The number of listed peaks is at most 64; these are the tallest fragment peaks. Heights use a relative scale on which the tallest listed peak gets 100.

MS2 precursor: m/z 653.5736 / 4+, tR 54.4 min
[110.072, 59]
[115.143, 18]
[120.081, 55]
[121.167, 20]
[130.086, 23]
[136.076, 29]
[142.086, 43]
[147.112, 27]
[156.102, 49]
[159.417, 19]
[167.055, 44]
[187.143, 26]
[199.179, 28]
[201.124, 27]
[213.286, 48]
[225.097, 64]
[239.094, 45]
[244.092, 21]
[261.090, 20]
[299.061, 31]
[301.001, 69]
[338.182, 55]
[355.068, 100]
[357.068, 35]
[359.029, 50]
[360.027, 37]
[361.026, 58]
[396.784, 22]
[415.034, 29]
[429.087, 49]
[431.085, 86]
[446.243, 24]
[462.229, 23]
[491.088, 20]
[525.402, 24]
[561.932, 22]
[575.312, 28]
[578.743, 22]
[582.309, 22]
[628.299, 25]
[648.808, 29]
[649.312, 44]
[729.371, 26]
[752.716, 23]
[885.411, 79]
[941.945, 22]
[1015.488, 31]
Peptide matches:
  SHLLMFLSK[+58.0055]EAGHFDQHLESAR (confidence 0.35)
  anything else (confidence 0.65)
Peak assignments: 885.411 (y15++) | 225.097 (b2+) | 110.072 (immonium H) | 120.081 (immonium F) | 338.182 (b3+) | 649.312 (prec-NH3++++) | 1015.488 (y17++) | 648.808 (y11++) | 575.312 (y5+) | 729.371 (b6+) | 628.299 (y16+++) | 462.229 (y4+) | 582.309 (b5+) | 941.945 (y16++)

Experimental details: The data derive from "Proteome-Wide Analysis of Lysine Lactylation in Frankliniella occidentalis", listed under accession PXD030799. The sample analysed here came from Frankliniella sp. BIOUG14947-G11. Sample details: material: whole insect; extract: anti-lactyllysine immunoaffinity enrichment. Enzymatic digestion was performed using trypsin. The mass spectrometer used was Q Exactive HF, with HCD as the fragmentation method.